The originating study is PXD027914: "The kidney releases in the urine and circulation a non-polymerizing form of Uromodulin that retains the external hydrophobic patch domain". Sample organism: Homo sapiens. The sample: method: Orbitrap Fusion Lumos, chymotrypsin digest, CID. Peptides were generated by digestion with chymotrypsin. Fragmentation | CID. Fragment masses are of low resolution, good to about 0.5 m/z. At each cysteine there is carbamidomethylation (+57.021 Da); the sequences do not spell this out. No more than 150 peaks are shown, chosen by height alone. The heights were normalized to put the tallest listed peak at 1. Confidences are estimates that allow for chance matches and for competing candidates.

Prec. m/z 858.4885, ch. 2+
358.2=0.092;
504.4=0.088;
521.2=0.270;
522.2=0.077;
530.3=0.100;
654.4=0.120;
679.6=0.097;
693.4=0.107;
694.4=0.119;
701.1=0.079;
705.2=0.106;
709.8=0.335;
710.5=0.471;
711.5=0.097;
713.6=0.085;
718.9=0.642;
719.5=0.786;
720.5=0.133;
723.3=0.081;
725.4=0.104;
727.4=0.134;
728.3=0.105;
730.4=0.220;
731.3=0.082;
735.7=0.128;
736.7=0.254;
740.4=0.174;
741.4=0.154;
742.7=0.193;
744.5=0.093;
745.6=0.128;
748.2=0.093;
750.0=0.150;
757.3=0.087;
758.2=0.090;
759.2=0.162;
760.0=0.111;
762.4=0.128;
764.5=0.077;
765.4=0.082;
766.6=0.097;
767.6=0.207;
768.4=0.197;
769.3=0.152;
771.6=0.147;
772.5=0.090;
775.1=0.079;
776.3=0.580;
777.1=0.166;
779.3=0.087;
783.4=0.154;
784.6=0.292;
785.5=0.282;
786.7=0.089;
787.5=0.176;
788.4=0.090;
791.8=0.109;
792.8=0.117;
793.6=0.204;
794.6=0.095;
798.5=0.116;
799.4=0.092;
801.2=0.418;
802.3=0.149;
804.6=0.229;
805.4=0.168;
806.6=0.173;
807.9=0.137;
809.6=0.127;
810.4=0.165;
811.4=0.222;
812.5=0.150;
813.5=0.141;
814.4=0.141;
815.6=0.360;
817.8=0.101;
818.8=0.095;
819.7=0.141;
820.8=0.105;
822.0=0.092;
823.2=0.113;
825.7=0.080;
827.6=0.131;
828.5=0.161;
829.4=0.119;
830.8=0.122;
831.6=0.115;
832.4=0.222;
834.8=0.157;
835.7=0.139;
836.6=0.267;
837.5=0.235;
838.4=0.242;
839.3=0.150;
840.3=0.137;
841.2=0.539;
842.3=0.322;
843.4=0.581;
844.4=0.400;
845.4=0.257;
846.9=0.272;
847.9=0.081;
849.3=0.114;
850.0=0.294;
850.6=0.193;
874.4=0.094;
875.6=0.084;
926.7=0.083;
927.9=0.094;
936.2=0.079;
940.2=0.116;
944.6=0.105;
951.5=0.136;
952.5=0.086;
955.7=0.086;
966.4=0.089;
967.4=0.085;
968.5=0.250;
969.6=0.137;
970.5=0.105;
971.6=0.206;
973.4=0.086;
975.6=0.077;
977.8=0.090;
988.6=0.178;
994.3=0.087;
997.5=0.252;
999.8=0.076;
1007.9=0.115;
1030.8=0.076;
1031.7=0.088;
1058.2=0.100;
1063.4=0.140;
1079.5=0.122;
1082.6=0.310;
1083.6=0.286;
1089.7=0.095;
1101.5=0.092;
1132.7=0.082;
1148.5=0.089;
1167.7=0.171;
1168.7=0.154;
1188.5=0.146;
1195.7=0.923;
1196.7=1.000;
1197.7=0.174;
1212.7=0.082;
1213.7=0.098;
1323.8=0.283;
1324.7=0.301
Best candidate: DEIIIRDLNIKINF, probability 99%
Theoretical neutral mass: 1714.9618 Da
Precursor error: +0.4 ppm
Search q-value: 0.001
Source protein: Uromodulin (UMOD, P07911)
Position in protein: 410-423
Termini: one end was not made by the enzyme
Residues whose order the peaks leave open: E2-I3, D7-L8
Identified fragments:
521.2,y4
1132.7,y9
801.2,y13++
358.2,b3 +DEI
740.4,b6 +IIR
968.5,b8 +DL
1082.6,b9 +N
1195.7,b10 +I
1323.8,b11 +K
718.9,b12++ +I
776.3,b13++ +N
723.3,b6-NH3
522.2,y4 isotope
969.6,b8 isotope